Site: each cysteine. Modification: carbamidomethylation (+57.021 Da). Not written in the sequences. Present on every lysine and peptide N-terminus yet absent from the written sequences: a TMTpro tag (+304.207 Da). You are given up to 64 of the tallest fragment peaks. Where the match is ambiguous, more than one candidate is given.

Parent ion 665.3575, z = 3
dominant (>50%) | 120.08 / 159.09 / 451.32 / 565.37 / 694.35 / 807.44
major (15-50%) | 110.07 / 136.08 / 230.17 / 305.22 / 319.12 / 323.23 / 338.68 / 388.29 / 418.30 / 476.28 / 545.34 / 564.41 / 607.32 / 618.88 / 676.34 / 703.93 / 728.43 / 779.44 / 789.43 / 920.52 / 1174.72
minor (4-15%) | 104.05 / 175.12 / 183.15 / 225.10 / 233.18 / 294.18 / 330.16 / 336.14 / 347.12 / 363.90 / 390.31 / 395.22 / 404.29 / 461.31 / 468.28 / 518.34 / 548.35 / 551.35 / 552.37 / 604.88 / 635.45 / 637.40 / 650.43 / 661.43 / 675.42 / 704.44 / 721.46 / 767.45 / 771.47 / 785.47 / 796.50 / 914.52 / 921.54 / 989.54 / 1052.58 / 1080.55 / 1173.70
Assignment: GNMSLICWYNK
Reliability: near certain, 99%
Modified residues: only the fixed ones; Formula: C77[13C]14H142N18[15N]4O23S2; Theoretical neutral mass: 1993.0411 Da; Backbone bonds with an ion: 9 of 10; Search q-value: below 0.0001; Protein match: PiggyBac transposable element-derived protein 5 (Pgbd5, D3YZI9); Location: 398-408; Species: Mus musculus; Residues the ladder does not order: G1-N2
Annotation: 104.05 M immonium | 136.08 Y immonium | 159.09 W immonium | 305.22 intact tag | 319.12 int CW-CO | 347.12 int CW | 451.32 y1 | 476.28 b2 | 565.37 y2 | 607.32 b3 | 676.34 b4-H2O | 694.35 b4 | 728.43 y3 | 779.44 a5 | 789.43 b5-H2O | 807.44 b5 | 920.52 b6 | 1080.55 b7

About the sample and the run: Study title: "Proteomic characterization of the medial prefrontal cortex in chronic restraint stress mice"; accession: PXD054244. The analysed material came from Mus musculus. Sample conditions: material: medial prefrontal cortex. For digestion, trypsin was used. The spectra were recorded on Orbitrap Fusion Lumos.